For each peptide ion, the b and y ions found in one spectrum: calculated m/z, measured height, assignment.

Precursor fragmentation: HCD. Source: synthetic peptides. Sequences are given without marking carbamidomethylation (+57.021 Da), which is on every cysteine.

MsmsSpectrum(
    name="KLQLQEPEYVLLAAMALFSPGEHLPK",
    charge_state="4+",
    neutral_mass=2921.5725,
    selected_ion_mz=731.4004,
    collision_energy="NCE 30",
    ions=[(777.425, 100.00, "y7"), (966.525, 98.93, "b8"), (1011.526, 91.36, "y9"), (864.457, 87.16, "y8"), (734.884, 72.51, "y14++"), (791.427, 67.38, "y15++"), (740.430, 64.36, "b6"), (244.166, 61.52, "y2"), (1129.589, 57.91, "b9"), (847.969, 50.98, "y16++"), (614.832, 49.27, "b10++"), (699.366, 45.58, "y13++"), (1228.657, 44.60, "b10"), (565.298, 38.87, "b9++"), (1124.610, 37.96, "y10"), (1195.647, 34.01, "y11"), (897.503, 31.49, "y17++"), (598.327, 26.37, "y11++"), (147.113, 25.24, "y1"), (671.374, 21.74, "b11++"), (483.329, 19.74, "b4"), (727.916, 19.62, "b12++"), (611.388, 18.70, "b5"), (389.216, 18.68, "y7++"), (728.391, 18.42, "y20+++"), (663.847, 18.04, "y12++"), (506.267, 15.78, "y9++"), (432.732, 15.76, "y8++"), (562.809, 14.29, "y10++"), (494.309, 13.85, "y4"), (763.435, 13.01, "b13++"), (1341.741, 12.54, "b11"), (370.245, 12.13, "b3"), (979.034, 11.34, "y18++"), (357.250, 10.74, "y3"), (798.953, 5.77, "b14++"), (680.373, 5.70, "y6"), (242.186, 4.85, "b2"), (837.483, 4.75, "b7"), (483.766, 4.56, "b8++")]
)

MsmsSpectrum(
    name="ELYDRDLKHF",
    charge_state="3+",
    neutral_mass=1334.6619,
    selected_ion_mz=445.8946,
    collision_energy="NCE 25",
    ions=[(547.275, 100.00, "y8++"), (166.086, 99.71, "y1"), (272.666, 71.48, "y4++"), (465.743, 36.33, "y7++"), (408.230, 20.70, "y6++"), (303.145, 16.70, "y2"), (431.240, 11.47, "y3"), (603.817, 9.48, "y9++"), (243.134, 6.23, "b2"), (585.799, 5.73, "b9++")]
)

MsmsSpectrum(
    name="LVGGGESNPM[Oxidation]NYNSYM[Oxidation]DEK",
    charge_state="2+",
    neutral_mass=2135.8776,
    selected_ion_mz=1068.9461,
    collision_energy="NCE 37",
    ions=[(276.155, 100.00, "y2"), (538.218, 82.62, "y4"), (391.182, 73.88, "y3"), (788.313, 70.56, "y6"), (902.356, 61.08, "y7"), (701.281, 52.39, "y5"), (213.160, 51.22, "b2"), (147.113, 41.36, "y1"), (1065.419, 33.72, "y8"), (1179.462, 31.15, "y9"), (712.279, 21.24, "y11++"), (1423.550, 20.95, "y11"), (714.342, 17.00, "b8"), (270.181, 14.69, "b3"), (513.267, 13.59, "b6"), (600.299, 8.89, "b7"), (1326.498, 7.21, "y10"), (327.203, 7.15, "b4"), (384.224, 5.91, "b5")]
)

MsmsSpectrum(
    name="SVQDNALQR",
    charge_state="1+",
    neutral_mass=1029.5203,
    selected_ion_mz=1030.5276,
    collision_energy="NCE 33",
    ions=[(601.342, 100.00, "y5"), (175.119, 27.32, "y1"), (615.273, 24.66, "b6"), (487.299, 5.40, "y4"), (416.262, 5.31, "y3"), (315.166, 5.26, "b3"), (303.178, 4.77, "y2"), (544.236, 4.43, "b5"), (728.357, 4.39, "b7"), (716.369, 3.96, "y6")]
)

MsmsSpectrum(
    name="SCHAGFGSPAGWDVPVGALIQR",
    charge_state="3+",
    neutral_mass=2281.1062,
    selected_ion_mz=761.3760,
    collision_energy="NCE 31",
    ions=[(853.525, 100.00, "y8"), (657.404, 25.27, "y6"), (427.266, 15.71, "y8++"), (804.309, 14.18, "b8"), (756.473, 10.17, "y7"), (1029.421, 9.14, "b11"), (972.399, 8.47, "b10"), (1330.527, 8.09, "b13"), (1067.621, 8.07, "y10"), (952.594, 6.68, "y9"), (665.767, 5.97, "b13++"), (660.256, 5.42, "b6"), (1429.595, 4.87, "b14"), (717.277, 3.96, "b7"), (456.166, 3.95, "b4"), (175.119, 3.73, "y1"), (529.346, 3.69, "y4"), (385.129, 3.24, "b3"), (513.187, 2.71, "b5"), (600.383, 2.66, "y5"), (416.262, 2.64, "y3"), (715.301, 2.39, "b14++"), (515.214, 2.06, "b11++"), (608.254, 2.04, "b12++"), (303.178, 1.86, "y2"), (486.703, 1.56, "b10++"), (1215.500, 1.40, "b12"), (1310.722, 1.29, "y12"), (451.185, 1.25, "b9++"), (476.801, 1.21, "y9++"), (763.828, 0.61, "b15++"), (901.362, 0.61, "b9"), (813.362, 0.55, "b16++")]
)

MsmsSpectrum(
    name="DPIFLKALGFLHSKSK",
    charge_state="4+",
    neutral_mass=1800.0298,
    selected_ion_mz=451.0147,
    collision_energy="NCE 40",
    ions=[(586.324, 100.00, "b5"), (586.331, 100.00, "y5"), (449.272, 91.80, "y4"), (234.145, 67.82, "y2"), (452.256, 65.09, "y8++"), (903.505, 52.98, "y8"), (293.669, 43.77, "y5++"), (544.317, 43.07, "y10++"), (213.087, 42.82, "b2"), (699.415, 38.87, "y6"), (608.360, 37.55, "b11++"), (608.364, 37.55, "y11++"), (147.113, 36.91, "y1"), (508.798, 36.28, "y9++"), (1087.626, 28.54, "y10"), (326.171, 27.78, "b3"), (362.240, 26.27, "y3"), (350.211, 25.49, "y6++"), (1016.589, 22.71, "y9"), (473.239, 11.10, "b4"), (664.906, 10.81, "y12++"), (846.483, 10.71, "y7"), (405.912, 10.05, "y11+++"), (492.629, 9.05, "y13+++"), (423.745, 8.92, "y7++"), (738.440, 6.67, "y13++")]
)

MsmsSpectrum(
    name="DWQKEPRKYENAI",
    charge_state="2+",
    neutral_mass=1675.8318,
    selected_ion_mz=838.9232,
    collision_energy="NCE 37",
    ions=[(990.537, 100.00, "y8"), (302.114, 52.05, "b2"), (1247.674, 27.51, "y10"), (1119.579, 27.05, "y9"), (687.310, 16.16, "b5"), (159.095, 16.14, "W immonium"), (430.172, 11.91, "b3"), (1375.733, 7.87, "y11"), (737.857, 6.56, "b11++"), (773.376, 6.42, "b12++"), (132.102, 5.17, "y1"), (203.139, 5.07, "y2"), (680.836, 4.86, "b10++"), (781.410, 4.60, "y12++"), (534.783, 3.70, "b8++"), (893.484, 3.68, "y7")]
)

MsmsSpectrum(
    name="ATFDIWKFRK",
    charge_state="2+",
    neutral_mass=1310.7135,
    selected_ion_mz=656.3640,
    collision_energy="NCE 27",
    ions=[(764.457, 100.00, "y5"), (570.322, 80.18, "y8++"), (435.187, 48.34, "b4"), (620.846, 42.60, "y9++"), (583.311, 41.11, "b9++"), (1139.636, 34.72, "y8"), (450.282, 34.52, "y3"), (877.541, 31.45, "y6"), (992.568, 30.91, "y7"), (578.377, 30.64, "y4"), (173.092, 24.93, "b2"), (496.787, 23.93, "y7++"), (439.274, 22.35, "y6++"), (548.271, 21.50, "b5"), (147.113, 18.96, "y1"), (1009.514, 7.39, "b8"), (734.351, 5.66, "b6"), (303.214, 5.52, "y2")]
)

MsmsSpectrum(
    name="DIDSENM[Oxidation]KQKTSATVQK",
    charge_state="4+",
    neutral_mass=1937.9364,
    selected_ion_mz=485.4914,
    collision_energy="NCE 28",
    ions=[(570.949, 100.00, "y15+++"), (532.607, 13.20, "y14+++"), (229.118, 7.82, "b2"), (147.113, 6.03, "y1"), (633.348, 2.75, "y11++"), (633.357, 2.75, "y6"), (734.404, 2.55, "y7"), (503.596, 2.19, "y13+++"), (690.369, 2.13, "y12++"), (546.325, 1.85, "y5"), (783.359, 1.65, "b14++"), (754.891, 1.24, "y13++"), (275.171, 1.22, "y2"), (431.753, 1.22, "y8++"), (344.145, 1.01, "b3"), (475.287, 0.91, "y4"), (460.582, 0.78, "y12+++"), (495.783, 0.74, "y9++")]
)

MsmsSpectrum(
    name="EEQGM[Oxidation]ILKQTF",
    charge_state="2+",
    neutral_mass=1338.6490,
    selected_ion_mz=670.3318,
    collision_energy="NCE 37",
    ions=[(166.086, 100.00, "y1"), (523.287, 55.18, "y4"), (267.134, 53.66, "y2"), (259.092, 20.70, "b2"), (636.372, 17.24, "y5"), (395.193, 14.23, "y3"), (591.208, 13.96, "b5"), (704.292, 7.91, "b6"), (387.151, 7.76, "b3"), (541.289, 6.16, "y9++"), (749.456, 6.13, "y6"), (953.512, 6.13, "y8"), (1073.530, 2.44, "b9"), (896.491, 1.93, "y7")]
)

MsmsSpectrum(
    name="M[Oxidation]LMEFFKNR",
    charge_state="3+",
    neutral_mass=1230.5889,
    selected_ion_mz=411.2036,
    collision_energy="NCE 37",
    ions=[(417.257, 100.00, "y3"), (564.325, 73.49, "y4"), (175.119, 68.51, "y1"), (289.162, 67.48, "y2"), (711.394, 53.96, "y5"), (840.436, 31.86, "y6"), (282.666, 14.20, "y4++"), (356.200, 11.32, "y5++"), (420.722, 5.65, "y6++"), (261.127, 4.54, "b2"), (209.132, 4.45, "y3++"), (486.242, 3.87, "y7++"), (971.477, 3.47, "y7"), (392.167, 3.06, "b3")]
)

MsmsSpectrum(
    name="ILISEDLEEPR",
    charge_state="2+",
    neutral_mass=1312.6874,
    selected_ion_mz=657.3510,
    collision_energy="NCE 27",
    ions=[(227.175, 100.00, "b2"), (974.443, 88.57, "y8"), (1087.527, 69.04, "y9"), (272.172, 23.28, "y2"), (758.368, 20.58, "y6"), (887.411, 19.96, "y7"), (643.341, 12.92, "y5"), (530.257, 12.19, "y4"), (544.267, 11.85, "y9++"), (401.214, 9.99, "y3"), (340.259, 9.28, "b3"), (1200.611, 6.32, "y10"), (427.292, 3.28, "b4"), (671.361, 3.02, "b6"), (600.809, 2.74, "y10++"), (487.725, 1.55, "y8++"), (175.119, 1.11, "y1"), (556.334, 0.92, "b5"), (444.209, 0.80, "y7++"), (784.445, 0.77, "b7"), (913.488, 0.62, "b8"), (1042.530, 0.57, "b9"), (322.174, 0.14, "y5++")]
)

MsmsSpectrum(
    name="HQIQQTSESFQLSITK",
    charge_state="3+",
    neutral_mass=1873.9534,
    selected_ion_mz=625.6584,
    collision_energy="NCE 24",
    ions=[(923.520, 100.00, "y8"), (635.326, 60.40, "b5"), (1052.562, 59.62, "y9"), (836.488, 57.86, "y7"), (448.277, 56.69, "y4"), (689.419, 55.37, "y6"), (561.361, 50.29, "y5"), (1139.594, 48.49, "y10"), (507.267, 44.90, "b4"), (368.690, 38.79, "b6++"), (248.160, 33.06, "y2"), (736.374, 32.57, "b6"), (147.113, 31.52, "y1"), (318.167, 29.86, "b5++"), (952.448, 27.91, "b8"), (379.209, 23.38, "b3"), (1039.480, 20.10, "b9"), (254.137, 19.56, "b4++"), (361.245, 17.40, "y3"), (1240.642, 15.91, "y11"), (823.406, 15.50, "b7"), (520.244, 15.34, "b9++"), (418.747, 11.88, "y7++"), (714.349, 11.44, "b12++"), (657.807, 9.94, "b11++"), (462.263, 9.73, "y8++"), (266.125, 8.64, "b2"), (526.785, 6.52, "y9++"), (1186.549, 4.67, "b10")]
)

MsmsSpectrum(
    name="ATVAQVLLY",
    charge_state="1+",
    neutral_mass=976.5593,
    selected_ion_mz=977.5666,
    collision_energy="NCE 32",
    ions=[(570.325, 100.00, "b6"), (471.256, 84.08, "b5"), (343.198, 72.22, "b4"), (272.160, 42.19, "b3"), (683.409, 33.18, "b7"), (796.493, 18.24, "b8"), (295.165, 16.05, "y2"), (173.092, 12.19, "b2"), (182.081, 3.76, "y1")]
)